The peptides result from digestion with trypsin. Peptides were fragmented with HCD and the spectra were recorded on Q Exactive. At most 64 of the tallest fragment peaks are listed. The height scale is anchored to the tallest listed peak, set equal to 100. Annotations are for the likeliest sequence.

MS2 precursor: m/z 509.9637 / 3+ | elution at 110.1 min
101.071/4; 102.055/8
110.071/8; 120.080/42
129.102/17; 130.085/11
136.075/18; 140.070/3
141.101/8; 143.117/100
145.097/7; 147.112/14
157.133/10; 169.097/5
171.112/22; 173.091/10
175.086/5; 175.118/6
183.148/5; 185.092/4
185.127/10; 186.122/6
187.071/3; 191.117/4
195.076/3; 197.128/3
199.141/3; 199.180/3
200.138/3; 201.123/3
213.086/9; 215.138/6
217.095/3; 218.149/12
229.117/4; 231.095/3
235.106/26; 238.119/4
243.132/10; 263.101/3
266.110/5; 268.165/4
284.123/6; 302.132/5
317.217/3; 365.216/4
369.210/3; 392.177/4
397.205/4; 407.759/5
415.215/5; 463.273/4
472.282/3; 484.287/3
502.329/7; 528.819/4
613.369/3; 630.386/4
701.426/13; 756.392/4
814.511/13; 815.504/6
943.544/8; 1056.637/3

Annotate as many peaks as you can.
147.112 -> y1; 218.149 -> y2; 317.217 -> y3; 502.329 -> y4; 630.386 -> y5; 701.426 -> y6; 814.511 -> y7; 407.759 -> y7++; 943.544 -> y8; 472.282 -> y8++; 1056.637 -> y9; 528.819 -> y9++; 171.112 -> b2; 129.102 -> y1-H2O; 130.085 -> y1-NH3; 200.138 -> y2-H2O; 201.123 -> y2-NH3; 613.369 -> y5-NH3; 463.273 -> y8-H2O++; 143.117 -> a2; 145.097 -> internal TA-CO; 157.133 -> internal AL-CO; 173.091 -> internal TA; 185.127 -> internal AL; 213.086 -> internal ET-H2O; 215.138 -> internal LE-CO; 231.095 -> internal ET; 243.132 -> internal LE; 284.123 -> internal ETA-H2O; 302.132 -> internal ETA; 415.215 -> internal LETA; 484.287 -> internal AQK[+57.0215]V; 101.071 -> Q immonium; 102.055 -> E immonium

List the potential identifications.
GLETALELAQK[+57.0215]VAK, 90%

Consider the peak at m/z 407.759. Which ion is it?
m/z 407.759, ion y7++, the last 7 residues (LAQKVAK), charge 2+.

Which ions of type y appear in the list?
y1, y2, y3, y4, y5, y6, y7, y8 and y9.

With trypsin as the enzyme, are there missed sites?
None present.